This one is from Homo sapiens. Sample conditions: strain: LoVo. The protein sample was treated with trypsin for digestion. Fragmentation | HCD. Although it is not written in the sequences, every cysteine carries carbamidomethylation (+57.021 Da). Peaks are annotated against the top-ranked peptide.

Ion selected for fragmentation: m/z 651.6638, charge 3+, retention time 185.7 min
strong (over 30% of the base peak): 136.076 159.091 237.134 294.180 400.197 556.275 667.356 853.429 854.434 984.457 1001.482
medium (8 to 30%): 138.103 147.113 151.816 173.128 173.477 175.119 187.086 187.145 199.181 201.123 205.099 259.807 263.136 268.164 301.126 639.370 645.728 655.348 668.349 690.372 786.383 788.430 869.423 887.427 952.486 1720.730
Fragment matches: 147.113 [y1 +K] | 294.180 [y2 +F] | 556.275 [y4 +FD] | 655.348 [y5 +V] | 786.383 [y6 +M] | 887.427 [y7 +T] | 1001.482 [y8 +N] | 237.134 [b2 +VH] | 400.197 [b3 +Y] | 667.356 [b6 +PVA] | 853.429 [b7 +W] | 952.486 [b8 +V] | 869.423 [y7-18] | 984.457 [y8-17] | 268.164 [PVA internal] | 301.126 [HY internal] | 136.076 [Imm-Y] | 159.091 [Imm-W]
First choice: VHYPVAWVNTMVFDFK [0.99]
Molecular formula: C95H133N21O22S; Calculated mass: 1951.9655 Da; Error: +2.1 ppm; Cleavages seen: 11 of 15; Protein match: Phosphatidylinositol 4,5-bisphosphate 3-kinase catalytic subunit beta isoform (PIK3CB, P42338); Residues: 434-449; Species: Homo sapiens; Residues whose order the peaks leave open: V1-H2, P4-A6, F13-D14